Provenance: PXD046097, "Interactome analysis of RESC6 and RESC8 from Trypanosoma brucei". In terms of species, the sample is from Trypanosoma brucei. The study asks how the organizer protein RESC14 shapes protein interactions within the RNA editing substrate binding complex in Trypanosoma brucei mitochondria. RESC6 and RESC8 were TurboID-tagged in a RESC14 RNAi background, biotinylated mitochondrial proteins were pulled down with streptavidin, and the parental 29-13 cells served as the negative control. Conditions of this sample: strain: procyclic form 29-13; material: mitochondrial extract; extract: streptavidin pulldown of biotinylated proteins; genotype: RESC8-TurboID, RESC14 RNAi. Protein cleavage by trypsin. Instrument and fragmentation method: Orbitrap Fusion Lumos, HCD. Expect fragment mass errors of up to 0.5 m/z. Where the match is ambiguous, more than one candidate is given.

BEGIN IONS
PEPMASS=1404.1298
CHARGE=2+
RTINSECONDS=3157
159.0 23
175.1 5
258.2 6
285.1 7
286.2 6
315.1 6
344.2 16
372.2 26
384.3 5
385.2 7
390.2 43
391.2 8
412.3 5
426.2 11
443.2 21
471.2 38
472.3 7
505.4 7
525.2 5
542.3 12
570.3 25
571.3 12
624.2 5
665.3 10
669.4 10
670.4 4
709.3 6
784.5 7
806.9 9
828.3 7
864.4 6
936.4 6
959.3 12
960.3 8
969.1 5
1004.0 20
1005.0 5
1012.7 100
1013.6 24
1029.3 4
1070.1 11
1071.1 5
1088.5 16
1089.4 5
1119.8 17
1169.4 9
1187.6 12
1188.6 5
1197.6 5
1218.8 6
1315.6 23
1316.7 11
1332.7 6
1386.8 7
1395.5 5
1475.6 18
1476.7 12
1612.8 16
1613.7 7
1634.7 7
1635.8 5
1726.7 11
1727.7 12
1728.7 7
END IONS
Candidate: GGAWVVVDPSINHC[Carbamidomethyl]GAVEMYC[Carbamidomethyl]DGSAR
Estimated probability: 0.99
Modifications: carbamidomethylation on C14 and carbamidomethylation on C21
Elemental formula: C118H179N35O39S3
Cleavages seen: 17 of 25
Protein: Acetyl-CoA carboxylase, putative (Tb08.10K10.720, Q57YR7)
Species: Trypanosoma brucei
Measured neutral mass: 2806.245 Da
Order not fixed by the main ion series: G1-W4, P9-I11, G15-A16, G23-A25
Marked peaks: y1 = 175.1 | y4 = 390.2 | y5 = 505.4 | y6 = 665.3 | y7 = 828.3 | y8 = 959.3 | y9 = 1088.5 | y10 = 1187.6 | y12 = 1315.6 | y13 = 1475.6 | y14 = 1612.8 | y14++ = 806.9 | y15 = 1726.7 | y18++ = 1012.7 | y19++ = 1070.1 | y20++ = 1119.8 | y22++ = 1218.8 | b4 = 372.2 | b5 = 471.2 | b6 = 570.3 | b7 = 669.4 | b8 = 784.5 | b13 = 1332.7 | a4 = 344.2 | a5 = 443.2 | a6 = 542.3 | y21++ or y10-H2O = 1169.4 | imm. W = 159.0 | y4 M+1 = 391.2 | b5 M+1 = 472.3 | b6 M+1 = 571.3 | b7 M+1 = 670.4 | y8 M+1 = 960.3 | y9 M+1 = 1089.4 | y10 M+1 = 1188.6 | y12 M+1 = 1316.7 | y13 M+1 = 1476.7 | y14 M+1 = 1613.7 | y15 M+1 = 1727.7